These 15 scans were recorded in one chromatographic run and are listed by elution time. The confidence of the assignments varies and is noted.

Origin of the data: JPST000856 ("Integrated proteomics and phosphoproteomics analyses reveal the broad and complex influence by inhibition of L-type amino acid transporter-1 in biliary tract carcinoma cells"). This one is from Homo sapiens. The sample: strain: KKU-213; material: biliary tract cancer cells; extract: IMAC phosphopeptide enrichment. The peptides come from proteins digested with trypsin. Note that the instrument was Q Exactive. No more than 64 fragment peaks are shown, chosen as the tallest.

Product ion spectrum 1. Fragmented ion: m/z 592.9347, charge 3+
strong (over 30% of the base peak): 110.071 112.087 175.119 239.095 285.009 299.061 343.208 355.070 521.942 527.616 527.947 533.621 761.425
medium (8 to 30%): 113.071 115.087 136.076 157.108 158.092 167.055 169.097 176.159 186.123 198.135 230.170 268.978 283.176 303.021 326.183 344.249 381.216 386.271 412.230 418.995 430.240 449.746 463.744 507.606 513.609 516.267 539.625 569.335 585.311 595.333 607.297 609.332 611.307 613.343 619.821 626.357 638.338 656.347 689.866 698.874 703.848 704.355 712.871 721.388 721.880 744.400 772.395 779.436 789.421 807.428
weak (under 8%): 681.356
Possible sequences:
1. [TMT6plex]-RGGS[Phospho]GYHSRS[Phospho]PAR (70%)
2. [TMT6plex]-RGGSGYHS[Phospho]RS[Phospho]PAR (25%)
Protein match: Serine/arginine repetitive matrix protein 2 (SRRM2, Q9UQ35)
Organism: Homo sapiens
Fragment assignments for the leading candidate:
110.071: imm. H
112.087: imm. R-NH3
136.076: imm. Y
157.108: y1-H2O+
158.092: y1-NH3+
175.119: y1+
230.170: intact tag
326.183: y3-NH3+
343.208: y3+
386.271: b1+
412.230: y4-H3PO4+
463.744: b7-H3PO4++
569.335: b4-H3PO4+
585.311: b9-H3PO4++
626.357: b5-H3PO4+
789.421: b6-H3PO4+

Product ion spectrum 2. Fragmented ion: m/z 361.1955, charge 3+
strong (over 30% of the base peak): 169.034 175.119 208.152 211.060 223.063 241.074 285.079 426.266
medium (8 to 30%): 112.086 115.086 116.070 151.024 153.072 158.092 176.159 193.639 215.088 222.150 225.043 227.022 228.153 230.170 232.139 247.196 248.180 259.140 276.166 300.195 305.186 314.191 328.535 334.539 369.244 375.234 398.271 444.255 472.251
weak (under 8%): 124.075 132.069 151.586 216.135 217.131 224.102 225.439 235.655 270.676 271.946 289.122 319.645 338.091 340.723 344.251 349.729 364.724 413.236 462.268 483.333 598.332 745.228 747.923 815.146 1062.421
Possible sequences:
1. [TMT6plex]-RGPS[Phospho]VTR (99%)
Elemental formula: C39[13C]4H78N14[15N]O15P
Theoretical neutral mass: 1080.5644 Da
Protein match: Chloride channel protein 2 (CLCN2, P51788)
Organism: Homo sapiens
Fragment assignments:
112.086: imm. R-NH3
158.092: y1-NH3+
175.119: y1+
193.639: b1++
222.150: b2++
230.170: intact tag
259.140: y2-NH3+
270.676: b3++
276.166: y2+
305.186: b4-H3PO4++
328.535: precursor-H3PO4+++
375.234: y3+
426.266: b2-NH3+
444.255: y4-H3PO4+
598.332: y6-H3PO4+

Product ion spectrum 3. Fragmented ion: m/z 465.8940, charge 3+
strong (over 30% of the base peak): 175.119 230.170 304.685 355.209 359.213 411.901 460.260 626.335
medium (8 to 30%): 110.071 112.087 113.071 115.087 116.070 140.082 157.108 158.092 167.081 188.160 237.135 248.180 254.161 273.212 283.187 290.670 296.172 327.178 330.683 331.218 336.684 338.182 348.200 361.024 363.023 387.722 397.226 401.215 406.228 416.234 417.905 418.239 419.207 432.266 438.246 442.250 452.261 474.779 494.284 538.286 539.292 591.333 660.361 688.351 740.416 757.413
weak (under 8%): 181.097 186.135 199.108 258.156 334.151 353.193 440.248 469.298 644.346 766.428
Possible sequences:
1. [TMT6plex]-ETPS[Phospho]PRPM[Oxidation]R (98%)
Elemental formula: C52[13C]4H96N16[15N]O20PS
Theoretical neutral mass: 1394.6580 Da
Protein match: Serine/arginine repetitive matrix protein 2 (SRRM2, Q9UQ35)
Organism: Homo sapiens
Fragment assignments:
112.087: imm. R-NH3
157.108: y1-H2O+
158.092: y1-NH3+
175.119: y1+
230.170: intact tag
258.156: y2-CH4SO+
304.685: y5-CH4SO++
331.218: a1+
336.684: y5++
355.209: y3-CH4SO+
359.213: b1+
419.207: y3+
432.266: a2+
440.248: b6-H3PO4++
442.250: b2-H2O+
460.260: b2+
626.335: b4-H3PO4+

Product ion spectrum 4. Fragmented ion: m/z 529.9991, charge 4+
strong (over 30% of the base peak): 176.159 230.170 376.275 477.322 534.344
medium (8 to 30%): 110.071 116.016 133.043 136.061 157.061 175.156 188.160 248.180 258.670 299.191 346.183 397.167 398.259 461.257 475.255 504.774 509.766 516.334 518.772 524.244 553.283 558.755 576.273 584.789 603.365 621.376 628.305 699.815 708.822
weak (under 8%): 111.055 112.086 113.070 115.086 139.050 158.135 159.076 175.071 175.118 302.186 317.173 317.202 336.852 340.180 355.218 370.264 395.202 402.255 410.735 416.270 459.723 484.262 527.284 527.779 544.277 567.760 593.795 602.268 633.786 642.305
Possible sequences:
1. [TMT6plex]-S[Phospho]VHREESC[Carbamidomethyl]SDSGTK[TMT6plex] (98%)
Elemental formula: C76[13C]8H140N23[15N]2O34PS
Theoretical neutral mass: 2115.9662 Da
Protein match: Calmodulin-regulated spectrin-associated protein 1 (CAMSAP1, Q5T5Y3)
Organism: Homo sapiens
Fragment assignments:
110.071: imm. H
112.086: imm. R-NH3
133.043: imm. C(cam)
159.076: internal GT
230.170: intact tag
258.670: y3-H2O++
302.186: y4-H2O++
376.275: y1+
395.202: b4++
397.167: b1+
398.259: b2-H3PO4+
410.735: b5-H3PO4++
459.723: b5++
475.255: b6-H3PO4++
477.322: y2+
516.334: y3-H2O+
518.772: b7-H3PO4++
524.244: b6++
534.344: y3+
558.755: b7-H2O++
567.760: b7++
603.365: y4-H2O+
621.376: y4+
642.305: b9-H3PO4++
699.815: b10-H3PO4++

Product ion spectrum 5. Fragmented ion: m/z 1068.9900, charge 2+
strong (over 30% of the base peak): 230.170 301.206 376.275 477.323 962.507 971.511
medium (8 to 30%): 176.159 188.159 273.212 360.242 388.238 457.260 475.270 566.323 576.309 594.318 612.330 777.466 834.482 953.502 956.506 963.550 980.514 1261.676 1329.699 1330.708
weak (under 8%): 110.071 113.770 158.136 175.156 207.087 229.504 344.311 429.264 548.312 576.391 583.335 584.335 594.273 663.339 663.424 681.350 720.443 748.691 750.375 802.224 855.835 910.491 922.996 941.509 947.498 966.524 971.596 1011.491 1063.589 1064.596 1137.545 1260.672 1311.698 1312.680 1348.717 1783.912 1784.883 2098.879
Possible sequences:
1. [TMT6plex]-ASSHS[Phospho]S[Phospho]QTQGGGSVTK[TMT6plex] (95%)
Elemental formula: C75[13C]8H141N23[15N]2O36P2
Theoretical neutral mass: 2135.9655 Da
Protein match: Prelamin-A/C (LMNA, P02545)
Organism: Homo sapiens
Fragment assignments:
110.071: imm. H
230.170: intact tag
273.212: a1+
301.206: b1+
360.242: a2+
376.275: y1+
388.238: b2+
457.260: b3-H2O+
475.270: b3+
477.323: y2+
576.391: y3+
584.335: a4+
594.318: b4-H2O+
612.330: b4+
663.424: y4+
681.350: b5-H3PO4+
720.443: y5+
777.466: y6+
834.482: y7+
1063.589: y9+
1064.596: y9+ isotope
1260.672: y11-H3PO4+

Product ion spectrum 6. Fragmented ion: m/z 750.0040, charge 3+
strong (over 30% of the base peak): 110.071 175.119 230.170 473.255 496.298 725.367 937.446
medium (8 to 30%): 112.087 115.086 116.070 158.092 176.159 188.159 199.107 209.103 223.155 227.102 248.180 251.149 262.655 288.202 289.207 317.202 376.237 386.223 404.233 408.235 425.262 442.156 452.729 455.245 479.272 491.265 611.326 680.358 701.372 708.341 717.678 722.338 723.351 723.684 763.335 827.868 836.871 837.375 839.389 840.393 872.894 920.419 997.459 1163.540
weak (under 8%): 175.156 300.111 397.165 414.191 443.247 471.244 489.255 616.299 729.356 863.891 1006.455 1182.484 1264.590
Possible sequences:
1. [TMT6plex]-SSS[Phospho]PC[Carbamidomethyl]RTPEPDNDAHLR (75%)
2. [TMT6plex]-SSSPC[Carbamidomethyl]RT[Phospho]PEPDNDAHLR (20%)
Protein match: Ubiquitin carboxyl-terminal hydrolase 20 (USP20, Q9Y2K6)
Organism: Homo sapiens
Fragment assignments for the leading candidate:
110.071: imm. H
112.087: imm. R-NH3
158.092: y1-NH3+
175.119: y1+
199.107: internal TP
209.103: internal AH
223.155: internal HL-CO
227.102: internal PE
230.170: intact tag
251.149: internal HL
288.202: y2+
289.207: a1+
317.202: b1+
376.237: a2+
386.223: b2-H2O+
404.233: b2+
408.235: y3-NH3+
414.191: internal PC[Carbamidomethyl]R
425.262: y3+
442.156: internal PDND
473.255: b3-H3PO4+
479.272: y4-NH3+
496.298: y4+
611.326: y5+
708.341: y6-NH3+
725.367: y6+
827.868: b13-H3PO4++
839.389: y14++
840.393: y7+
920.419: y8-NH3+
937.446: y8+
1163.540: y10+
1264.590: y11+

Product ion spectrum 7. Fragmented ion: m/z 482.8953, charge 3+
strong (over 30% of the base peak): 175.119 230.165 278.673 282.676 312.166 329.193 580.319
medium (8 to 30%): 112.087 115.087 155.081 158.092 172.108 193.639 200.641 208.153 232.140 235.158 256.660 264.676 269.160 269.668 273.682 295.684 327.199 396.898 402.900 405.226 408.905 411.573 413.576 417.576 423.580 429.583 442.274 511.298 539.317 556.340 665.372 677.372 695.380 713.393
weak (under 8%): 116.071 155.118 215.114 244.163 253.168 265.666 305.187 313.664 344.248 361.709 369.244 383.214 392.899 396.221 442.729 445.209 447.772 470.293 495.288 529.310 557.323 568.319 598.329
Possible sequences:
1. [TMT6plex]-RTS[Phospho]PS[Phospho]SLPGR (65%)
2. [TMT6plex]-RTS[Phospho]PSS[Phospho]LPGR (30%)
Protein match: Transmembrane protein 201 (TMEM201, Q5SNT2)
Organism: Homo sapiens
Fragment assignments for the leading candidate:
112.087: imm. R-NH3
155.081: internal PG
158.092: y1-NH3+
175.119: y1+
193.639: b1++
215.114: y2-NH3+
232.140: y2+
235.158: b2-H2O++
244.163: b2++
278.673: b3-H3PO4++
312.166: y3-NH3+
327.199: b4-H3PO4++
329.193: y3+
442.274: y4+
470.293: b2-NH3+
511.298: y5-H2O+
529.310: y5+
556.340: b3-H3PO4+
598.329: y6-H3PO4+
695.380: y7-H3PO4+

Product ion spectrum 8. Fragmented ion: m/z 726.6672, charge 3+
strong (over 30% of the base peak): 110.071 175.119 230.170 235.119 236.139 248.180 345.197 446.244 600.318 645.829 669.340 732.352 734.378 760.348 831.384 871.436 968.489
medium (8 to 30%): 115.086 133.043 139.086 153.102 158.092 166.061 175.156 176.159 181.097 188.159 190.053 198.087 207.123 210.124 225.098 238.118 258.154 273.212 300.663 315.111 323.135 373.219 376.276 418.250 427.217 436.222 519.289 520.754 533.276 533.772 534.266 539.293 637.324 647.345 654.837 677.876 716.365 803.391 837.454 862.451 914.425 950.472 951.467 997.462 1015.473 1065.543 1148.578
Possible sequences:
1. [TMT6plex]-DTPGC[Carbamidomethyl]ATT[Phospho]PPHSQASSVR (95%)
Elemental formula: C83[13C]4H142N26[15N]O34PS
Theoretical neutral mass: 2176.9775 Da
Protein match: TATA box-binding protein-associated factor RNA polymerase I subunit C (TAF1C, Q15572)
Organism: Homo sapiens
Fragment assignments:
110.071: imm. H
133.043: imm. C(cam)
158.092: y1-NH3+
175.119: y1+
207.123: internal PH-CO
225.098: internal HS
230.170: intact tag
235.119: internal PH
315.111: internal PGC[Carbamidomethyl]
345.197: b1+
418.250: a2+
427.217: y8-H2O++
436.222: y8++
446.244: b2+
519.289: y5+
533.276: y10++
600.318: b4+
647.345: y6+
716.365: y7-H2O+
732.352: a5+
734.378: y7+
760.348: b5+
803.391: a6+
831.384: b6+
871.436: y8+
914.425: b7-H2O+
950.472: y9-H2O+
951.467: y9-NH3+
968.489: y9+
1015.473: b8-H3PO4+
1065.543: y10+
1148.578: y11-H3PO4+

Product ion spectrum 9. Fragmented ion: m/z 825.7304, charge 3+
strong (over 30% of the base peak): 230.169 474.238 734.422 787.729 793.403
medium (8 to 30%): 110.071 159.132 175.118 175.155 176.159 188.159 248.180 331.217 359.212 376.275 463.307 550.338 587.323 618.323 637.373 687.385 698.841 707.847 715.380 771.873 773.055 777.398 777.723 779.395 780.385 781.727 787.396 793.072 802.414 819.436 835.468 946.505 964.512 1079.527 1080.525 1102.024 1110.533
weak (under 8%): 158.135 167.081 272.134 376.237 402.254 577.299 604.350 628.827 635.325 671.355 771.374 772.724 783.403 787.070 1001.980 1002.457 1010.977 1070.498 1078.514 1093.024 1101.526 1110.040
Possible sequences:
1. [TMT6plex]-EDLQSS[Phospho]RDRDETPSSSK[TMT6plex] (85%)
2. [TMT6plex]-EDLQS[Phospho]SRDRDETPSSSK[TMT6plex] (10%)
Elemental formula: C91[13C]8H166N27[15N]2O42P
Theoretical neutral mass: 2474.1692 Da
Protein match: Endoplasmic reticulum membrane adapter protein XK (XK, P51811)
Organism: Homo sapiens
Fragment assignments for the leading candidate:
230.169: intact tag
331.217: a1+
359.212: b1+
376.275: y1+
463.307: y2+
474.238: b2+
550.338: y3+
587.323: b3+
618.323: y9++
637.373: y4+
687.385: a4+
715.380: b4+
734.422: y5+
771.873: b11-H3PO4++
793.072: precursor-H3PO4+++
802.414: b5+
835.468: y6+
946.505: y7-H2O+
964.512: y7+

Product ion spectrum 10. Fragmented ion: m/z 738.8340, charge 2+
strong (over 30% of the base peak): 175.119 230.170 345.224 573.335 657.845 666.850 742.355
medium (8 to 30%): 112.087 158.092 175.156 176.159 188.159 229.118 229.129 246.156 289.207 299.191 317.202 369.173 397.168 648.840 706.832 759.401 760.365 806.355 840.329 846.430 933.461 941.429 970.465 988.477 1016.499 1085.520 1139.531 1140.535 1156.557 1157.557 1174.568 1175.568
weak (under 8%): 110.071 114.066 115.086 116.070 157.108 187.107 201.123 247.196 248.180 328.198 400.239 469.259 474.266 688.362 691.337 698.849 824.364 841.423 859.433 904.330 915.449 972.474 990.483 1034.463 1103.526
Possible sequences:
1. [TMT6plex]-S[Phospho]M[Oxidation]SSADVEVAR (90%)
2. [TMT6plex]-SM[Oxidation]S[Phospho]SADVEVAR (10%)
Elemental formula: C53[13C]4H99N15[15N]O25PS
Theoretical neutral mass: 1475.6530 Da
Protein match: Isoform 5 of BAR/IMD domain-containing adapter protein 2 (BAIAP2, Q9UQB8-5)
Organism: Homo sapiens
Fragment assignments for the leading candidate:
112.087: imm. R-NH3
157.108: y1-H2O+
158.092: y1-NH3+
175.119: y1+
229.129: y2-NH3+
230.170: intact tag
246.156: y2+
328.198: y3-NH3+
345.224: y3+
369.173: a1+
397.168: b1+
474.266: y4+
573.335: y5+
688.362: y6+
706.832: precursor-CH4SO++
759.401: y7+
806.355: b6-H3PO4+
840.329: b6-CH4SO+
846.430: y8+
904.330: b6+
915.449: y9-H2O+
933.461: y9+
1016.499: y10-CH4SO+
1034.463: b8-H3PO4+

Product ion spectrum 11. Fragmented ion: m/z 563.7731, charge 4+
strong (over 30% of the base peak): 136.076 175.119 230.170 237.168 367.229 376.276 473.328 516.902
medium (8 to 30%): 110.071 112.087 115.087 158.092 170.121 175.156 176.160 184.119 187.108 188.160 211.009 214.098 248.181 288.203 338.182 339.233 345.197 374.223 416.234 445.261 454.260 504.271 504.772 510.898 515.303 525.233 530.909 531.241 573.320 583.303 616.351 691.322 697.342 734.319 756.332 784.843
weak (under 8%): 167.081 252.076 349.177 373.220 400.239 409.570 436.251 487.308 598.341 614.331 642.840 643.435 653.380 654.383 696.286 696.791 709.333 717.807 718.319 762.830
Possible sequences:
1. [TMT6plex]-HSENETS[Phospho]DREDGLPK[TMT6plex] (80%)
2. [TMT6plex]-HSENET[Phospho]SDREDGLPK[TMT6plex] (15%)
Protein match: Protein IWS1 homolog (IWS1, Q96ST2)
Organism: Homo sapiens
Fragment assignments for the leading candidate:
110.071: imm. H
112.087: imm. R-NH3
184.119: b1++
230.170: intact tag
237.168: y2++
339.233: a1+
349.177: b4++
367.229: b1+
376.276: y1+
436.251: b2-H2O+
454.260: b2+
473.328: y2+
583.303: b3+
614.331: y9-H3PO4++
643.435: y4+
697.342: b4+
756.332: b11-H3PO4++
784.843: b12-H3PO4++

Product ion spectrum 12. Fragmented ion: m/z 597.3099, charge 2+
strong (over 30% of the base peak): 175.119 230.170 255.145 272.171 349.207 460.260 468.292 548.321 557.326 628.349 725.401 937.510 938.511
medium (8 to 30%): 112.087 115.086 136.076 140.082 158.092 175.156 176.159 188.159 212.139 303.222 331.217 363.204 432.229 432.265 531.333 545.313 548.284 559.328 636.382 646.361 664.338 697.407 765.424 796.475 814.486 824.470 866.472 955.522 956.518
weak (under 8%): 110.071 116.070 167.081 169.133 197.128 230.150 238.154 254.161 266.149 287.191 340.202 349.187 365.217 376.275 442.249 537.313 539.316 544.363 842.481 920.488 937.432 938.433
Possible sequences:
1. [TMT6plex]-TEVS[Phospho]PVPR (99%)
Elemental formula: C46[13C]4H86N12[15N]O18P
Theoretical neutral mass: 1192.6056 Da
Protein match: Ribosomal RNA-processing protein 8 (RRP8, O43159)
Organism: Homo sapiens
Fragment assignments:
112.087: imm. R-NH3
158.092: y1-NH3+
169.133: internal PV-CO
175.119: y1+
197.128: internal PV
230.170: intact tag
254.161: y2-H2O+
255.145: y2-NH3+
272.171: y2+
303.222: a1+
331.217: b1+
432.265: a2+
442.249: b2-H2O+
460.260: b2+
468.292: y4+
531.333: a3+
537.313: y5-H3PO4+
548.321: precursor-H3PO4++
559.328: b3+
628.349: b4-H3PO4+
636.382: y6-H3PO4+
725.401: b5-H3PO4+
765.424: y7-H3PO4+
824.470: b6-H3PO4+

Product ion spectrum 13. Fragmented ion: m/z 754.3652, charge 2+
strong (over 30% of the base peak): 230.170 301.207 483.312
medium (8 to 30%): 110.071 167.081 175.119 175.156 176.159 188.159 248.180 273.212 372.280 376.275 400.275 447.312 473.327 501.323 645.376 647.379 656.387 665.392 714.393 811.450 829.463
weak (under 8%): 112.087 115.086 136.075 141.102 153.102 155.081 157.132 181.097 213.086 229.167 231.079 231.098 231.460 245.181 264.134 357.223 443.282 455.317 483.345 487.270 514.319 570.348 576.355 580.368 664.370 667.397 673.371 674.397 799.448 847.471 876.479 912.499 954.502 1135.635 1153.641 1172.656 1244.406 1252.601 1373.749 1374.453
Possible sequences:
1. [TMT6plex]-AVT[Phospho]PSS[Phospho]EAK[TMT6plex] (95%)
Elemental formula: C53[13C]8H106N12[15N]2O25P2
Theoretical neutral mass: 1506.7138 Da
Protein match: Ataxin-2 (ATXN2, Q99700)
Organism: Homo sapiens
Fragment assignments:
230.170: intact tag
273.212: a1+
301.207: b1+
372.280: a2+
376.275: y1+
400.275: b2+
447.312: y2+
483.312: b3-H3PO4+
576.355: y3+
580.368: b4-H3PO4+
645.376: y4-H3PO4+
667.397: b5-H3PO4+
829.463: y6-H3PO4+

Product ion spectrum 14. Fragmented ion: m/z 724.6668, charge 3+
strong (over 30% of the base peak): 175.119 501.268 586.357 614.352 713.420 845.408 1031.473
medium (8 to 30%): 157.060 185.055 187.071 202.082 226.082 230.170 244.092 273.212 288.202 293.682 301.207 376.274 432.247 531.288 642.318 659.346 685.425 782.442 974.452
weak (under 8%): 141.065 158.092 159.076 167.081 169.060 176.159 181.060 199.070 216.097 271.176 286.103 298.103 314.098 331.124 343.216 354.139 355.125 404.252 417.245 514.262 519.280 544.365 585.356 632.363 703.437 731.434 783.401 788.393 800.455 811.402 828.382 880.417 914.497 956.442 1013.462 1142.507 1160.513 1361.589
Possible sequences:
1. [TMT6plex]-AMS[Phospho]LVSNEGEGEQNEIR (95%)
Elemental formula: C82[13C]4H144N24[15N]O36PS
Theoretical neutral mass: 2170.9769 Da
Protein match: Inositol 1,4,5-trisphosphate-gated calcium channel ITPR3 (ITPR3, Q14573)
Organism: Homo sapiens
Fragment assignments:
158.092: y1-NH3+
159.076: internal EG-CO
169.060: internal EG-H2O
175.119: y1+
187.071: internal EG
202.082: internal SN
216.097: internal NE-CO
226.082: internal NE-H2O
230.170: intact tag
244.092: internal NE
271.176: y2-NH3+
273.212: a1+
288.202: y2+
301.207: b1+
331.124: internal SNE
404.252: a2+
417.245: y3+
432.247: b2+
501.268: b3-H3PO4+
514.262: y4-NH3+
531.288: y4+
614.352: b4-H3PO4+
642.318: y5-NH3+
659.346: y5+
713.420: b5-H3PO4+
783.401: a5+
788.393: y6+
800.455: b6-H3PO4+
811.402: b5+
828.382: y7-NH3+
845.408: y7+
880.417: b6-H2O+
914.497: b7-H3PO4+
956.442: y8-H2O+
974.452: y8+
1013.462: y9-H2O+
1031.473: y9+
1142.507: y10-H2O+
1160.513: y10+
1361.589: y12+

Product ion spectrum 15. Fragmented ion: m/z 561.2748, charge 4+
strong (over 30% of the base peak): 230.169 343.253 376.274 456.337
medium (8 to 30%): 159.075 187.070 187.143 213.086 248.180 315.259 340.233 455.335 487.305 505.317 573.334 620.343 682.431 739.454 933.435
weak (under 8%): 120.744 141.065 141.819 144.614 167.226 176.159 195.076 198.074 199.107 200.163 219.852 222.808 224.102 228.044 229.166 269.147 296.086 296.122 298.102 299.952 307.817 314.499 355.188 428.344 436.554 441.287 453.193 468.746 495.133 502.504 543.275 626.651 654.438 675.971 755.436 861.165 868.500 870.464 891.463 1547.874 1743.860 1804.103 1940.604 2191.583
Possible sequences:
1. [TMT6plex]-LLPEGEETLES[Phospho]DDEK[TMT6plex] (55%)
2. [TMT6plex]-LLPEGEET[Phospho]LESDDEK[TMT6plex] (40%)
Protein match: UPF0690 protein C1orf52 (C1orf52, Q8N6N3)
Organism: Homo sapiens
Fragment assignments for the leading candidate:
159.075: internal EG-CO
187.070: internal EG
230.169: intact tag
315.259: a1+
343.253: b1+
376.274: y1+
428.344: a2+
456.337: b2+
487.305: y2-H2O+
505.317: y2+
620.343: y3+
654.438: a4+
682.431: b4+
739.454: b5+
868.500: b6+
933.435: y6-H3PO4+